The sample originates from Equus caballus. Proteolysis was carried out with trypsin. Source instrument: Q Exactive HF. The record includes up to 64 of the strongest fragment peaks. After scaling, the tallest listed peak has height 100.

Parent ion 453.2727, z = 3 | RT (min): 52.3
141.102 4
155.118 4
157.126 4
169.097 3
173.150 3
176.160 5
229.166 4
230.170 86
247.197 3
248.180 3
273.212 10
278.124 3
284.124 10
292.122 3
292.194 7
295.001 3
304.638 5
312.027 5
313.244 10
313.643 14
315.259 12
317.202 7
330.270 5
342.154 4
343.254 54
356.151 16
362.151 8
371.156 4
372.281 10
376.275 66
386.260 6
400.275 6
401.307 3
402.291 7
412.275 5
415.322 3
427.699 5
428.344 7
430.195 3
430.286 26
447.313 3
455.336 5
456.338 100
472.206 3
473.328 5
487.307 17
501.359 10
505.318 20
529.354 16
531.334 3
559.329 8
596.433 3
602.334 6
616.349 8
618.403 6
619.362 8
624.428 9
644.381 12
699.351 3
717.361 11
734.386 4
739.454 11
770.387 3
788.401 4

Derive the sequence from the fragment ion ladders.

Neutral mass 1356.796 Da (precursor m/z 453.2727, 3+).

With water plus a proton (19.018) as the starting point, the y ladder from the C-terminus reads:
y1 376.275: +357.257 = K(+229.16)
y2 505.318: +129.043 = E
y3 619.362: +114.044 = N
y4 734.386: +115.024 = D
Beyond the last y ion, up to the whole peptide (MH+): 623.42 = a gap, not read here

In the b series, reading runs from the N-terminus and begins at a proton (1.007):
b1 343.254: +342.247 = L/I with the terminal +229.16
b2 456.338: +113.084 = L/I
b4 624.428: +168.090 = a gap that may be A + P (this step gives no order)
b5 739.454: +115.026 = D
Mass difference, last b ion to MH+ minus H2O: 600.34 = a gap, not read here

Together the steps give (+229.16)-LL[168.090]DNEK(+229.16), with each open stretch written as its mass. Leu and Ile weigh the same, so both are written L.

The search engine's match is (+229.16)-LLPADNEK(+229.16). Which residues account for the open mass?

168.090 Da is PA, whose residues add up to 168.090.
Calculated mass 1356.802 Da; observed 1356.796 Da.

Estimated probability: 99%
Labelled peaks:
mz,ion
376.275,y1
505.318,y2
619.362,y3
734.386,y4
343.254,b1
456.338,b2
624.428,b4
739.454,b5
487.307,y2-H2O
602.334,y3-NH3
717.361,y4-NH3
788.401,y5-NH3
315.259,a1
428.344,a2
596.433,a4
141.102,int. PA-CO
169.097,int. PA
284.124,int. PAD
230.170,whole tag